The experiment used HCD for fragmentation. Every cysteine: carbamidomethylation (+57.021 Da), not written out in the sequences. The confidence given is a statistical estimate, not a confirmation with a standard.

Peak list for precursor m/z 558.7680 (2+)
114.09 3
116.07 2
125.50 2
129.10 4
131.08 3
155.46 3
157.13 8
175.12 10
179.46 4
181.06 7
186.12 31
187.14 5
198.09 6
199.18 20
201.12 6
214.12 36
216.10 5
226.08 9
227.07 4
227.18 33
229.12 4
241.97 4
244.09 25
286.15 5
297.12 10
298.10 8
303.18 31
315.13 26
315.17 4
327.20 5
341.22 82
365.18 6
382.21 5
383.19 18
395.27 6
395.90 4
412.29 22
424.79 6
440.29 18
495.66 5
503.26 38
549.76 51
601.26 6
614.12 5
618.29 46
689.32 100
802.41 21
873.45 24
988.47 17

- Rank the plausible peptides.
  - QN(+0.98)AIADAEQR, 0.98

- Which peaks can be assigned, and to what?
  689.32 = y6; 549.76 = p-18^2+; 618.29 = y5; 503.26 = y4; 303.18 = y2; 315.13 = b3; 244.09 = b2; 873.45 = y8; 802.41 = y7; 988.47 = y9; 297.12 = b3-18; 175.12 = y1; 226.08 = b2-18; 298.10 = b3-17; 601.26 = y5-17; 216.10 = a2; 286.15 = y2-17; 227.07 = b2-17

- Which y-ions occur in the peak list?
  y1, y2, y4, y5, y6, y7, y8 and y9.

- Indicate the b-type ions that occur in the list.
  b2 and b3.